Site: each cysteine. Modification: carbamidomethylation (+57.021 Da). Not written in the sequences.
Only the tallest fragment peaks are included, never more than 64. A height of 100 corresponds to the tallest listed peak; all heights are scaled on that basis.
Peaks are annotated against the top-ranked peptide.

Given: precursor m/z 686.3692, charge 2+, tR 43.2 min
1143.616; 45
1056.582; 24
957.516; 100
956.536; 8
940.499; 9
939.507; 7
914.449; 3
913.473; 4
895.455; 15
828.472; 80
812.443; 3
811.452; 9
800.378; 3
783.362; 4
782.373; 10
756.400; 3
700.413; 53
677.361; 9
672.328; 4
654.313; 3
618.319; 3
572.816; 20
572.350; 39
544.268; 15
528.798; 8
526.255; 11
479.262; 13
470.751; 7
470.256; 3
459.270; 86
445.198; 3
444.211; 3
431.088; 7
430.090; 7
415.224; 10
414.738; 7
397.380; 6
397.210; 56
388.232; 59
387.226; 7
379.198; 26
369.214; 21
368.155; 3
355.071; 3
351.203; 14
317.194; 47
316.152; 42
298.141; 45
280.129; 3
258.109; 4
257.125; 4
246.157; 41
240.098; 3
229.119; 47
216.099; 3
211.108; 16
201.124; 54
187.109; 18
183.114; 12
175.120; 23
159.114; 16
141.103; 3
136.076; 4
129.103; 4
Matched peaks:
m/z 175.120: y_1+
m/z 246.157: y_2+
m/z 317.194: y_3+
m/z 388.232: y_4+
m/z 459.270: y_5+
m/z 572.350: y_6+
m/z 700.413: y_7+
m/z 828.472: y_8+
m/z 414.738: y_8++
m/z 957.516: y_9+
m/z 479.262: y_9++
m/z 1056.582: y_10+
m/z 528.798: y_10++
m/z 1143.616: y_11+
m/z 229.119: b_2+
m/z 316.152: b_3+
m/z 415.224: b_4+
m/z 544.268: b_5+
m/z 672.328: b_6+
m/z 800.378: b_7+
m/z 913.473: b_8+
m/z 811.452: y_8-NH3+
m/z 940.499: y_9-NH3+
m/z 470.751: y_9-NH3++
m/z 211.108: b_2-H2O+
m/z 298.141: b_3-H2O+
m/z 397.210: b_4-H2O+
m/z 526.255: b_5-H2O+
m/z 654.313: b_6-H2O+
m/z 782.373: b_7-H2O+
m/z 783.362: b_7-NH3+
m/z 895.455: b_8-H2O+
m/z 201.124: a_2+
m/z 387.226: a_4+
m/z 677.361: p-H2O++
m/z 159.114: int(VS-CO)
m/z 187.109: int(VS)
m/z 257.125: int(QQ)
m/z 258.109: int(Q[+0.9840]Q)
m/z 444.211: int(SVQ[+0.9840]Q)
Interpretation: EVSVQ[+0.9840]QQIAAAAR
Confidence: 0.99
Formula: C57H98N18O21
Theoretical neutral mass: 1370.7154 Da
Mass error: +6.2 ppm
Cleavages seen: 11 of 12
Precursor neutral mass: 1370.724 Da

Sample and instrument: The sample under study is from Homo sapiens. For digestion, trypsin was used. Peptide fragmentation: HCD.